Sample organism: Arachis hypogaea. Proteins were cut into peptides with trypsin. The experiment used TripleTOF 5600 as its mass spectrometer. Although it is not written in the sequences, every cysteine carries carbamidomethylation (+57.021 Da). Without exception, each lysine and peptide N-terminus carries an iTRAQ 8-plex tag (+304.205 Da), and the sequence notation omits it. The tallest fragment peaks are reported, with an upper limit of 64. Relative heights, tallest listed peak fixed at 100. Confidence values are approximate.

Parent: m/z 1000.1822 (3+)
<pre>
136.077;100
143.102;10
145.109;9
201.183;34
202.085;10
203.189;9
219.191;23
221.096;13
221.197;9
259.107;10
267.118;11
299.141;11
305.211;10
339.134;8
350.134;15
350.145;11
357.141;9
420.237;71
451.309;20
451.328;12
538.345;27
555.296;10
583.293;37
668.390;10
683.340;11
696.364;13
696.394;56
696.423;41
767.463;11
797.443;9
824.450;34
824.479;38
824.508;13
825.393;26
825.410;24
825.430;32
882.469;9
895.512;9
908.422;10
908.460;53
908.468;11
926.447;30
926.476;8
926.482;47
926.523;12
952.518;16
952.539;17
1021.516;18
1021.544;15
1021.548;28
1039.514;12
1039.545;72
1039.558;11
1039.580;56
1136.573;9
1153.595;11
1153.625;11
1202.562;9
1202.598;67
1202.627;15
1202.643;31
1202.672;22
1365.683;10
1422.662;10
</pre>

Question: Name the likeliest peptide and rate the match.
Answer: DYLETLYYGEYMNSGAGAGTSK (98%)

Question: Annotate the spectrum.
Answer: 538.345 y2+ | 696.423 y4+ | 767.463 y5+ | 824.479 y6+ | 895.512 y7+ | 952.539 y8+ | 1153.625 y10+ | 420.237 b1+ | 583.293 b2+ | 696.394 b3+ | 825.430 b4+ | 926.476 b5+ | 1039.558 b6+ | 1202.627 b7+ | 1365.683 b8+ | 1136.573 y10-NH3+ | 908.468 b5-H2O+ | 1021.548 b6-H2O+ | 668.390 a3+ | 350.134 internal-YGE | 136.077 imm. Y | 305.211 cleaved tag

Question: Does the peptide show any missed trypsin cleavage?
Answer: No missed sites.